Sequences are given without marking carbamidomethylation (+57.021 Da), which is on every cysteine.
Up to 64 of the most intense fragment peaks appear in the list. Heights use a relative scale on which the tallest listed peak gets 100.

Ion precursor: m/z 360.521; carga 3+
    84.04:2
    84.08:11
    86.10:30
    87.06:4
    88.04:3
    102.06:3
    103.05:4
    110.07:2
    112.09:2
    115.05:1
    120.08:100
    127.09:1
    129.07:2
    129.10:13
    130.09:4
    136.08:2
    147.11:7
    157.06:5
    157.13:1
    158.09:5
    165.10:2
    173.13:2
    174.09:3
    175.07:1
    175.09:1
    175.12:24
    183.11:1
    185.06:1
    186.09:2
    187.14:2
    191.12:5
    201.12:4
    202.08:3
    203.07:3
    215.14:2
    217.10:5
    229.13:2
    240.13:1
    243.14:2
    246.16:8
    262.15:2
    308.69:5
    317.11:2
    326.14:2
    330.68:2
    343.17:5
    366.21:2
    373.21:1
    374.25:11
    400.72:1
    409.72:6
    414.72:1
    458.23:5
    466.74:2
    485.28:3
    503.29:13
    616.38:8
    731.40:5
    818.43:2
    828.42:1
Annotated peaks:
- y1 +R, 175.12
- y2 +A, 246.16
- y3 +K, 374.25
- y4 +E, 503.29
- y5 +L, 616.38
- y5 2+, 308.69
- y6 +D, 731.40
- y6 2+, 366.21
- y7 +S, 818.43
- y7 2+, 409.72
- y8 2+ +N, 466.74
- y1-NH3, 158.09
- y2-NH3, 229.13
- y4-H2O, 485.28
- y7-H2O 2+, 400.72
- y8-NH3 2+, 458.23
- int(NS-CO), 174.09
- int(SD-CO), 175.07
- int(SD-H2O), 185.06
- int(NS), 202.08
- int(SD), 203.07
- int(NSD), 317.11
- immonium E-H2O, 84.04
- immonium K-NH3, 84.08
- immonium L/I, 86.10
- immonium N, 87.06
- immonium D, 88.04
- immonium E, 102.06
- immonium R-NH3, 112.09
- immonium F, 120.08
Rank 1: FNSDLEKAR
Confidence: 99%
Mods: none | Calculated mass: 1078.5407 Da | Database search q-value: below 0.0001 | Source protein: Transglutaminase-like domain-containing protein (DPMN_165243, A0A9D4EVQ6) | Position in protein: 69-77 | Protein's organism: Dreissena polymorpha | Observed mass: 1078.541 Da

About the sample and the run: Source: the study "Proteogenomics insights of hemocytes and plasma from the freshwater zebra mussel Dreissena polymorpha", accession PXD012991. The sample was obtained from Dreissena polymorpha. Protein cleavage by trypsin. Data were collected on Q Exactive.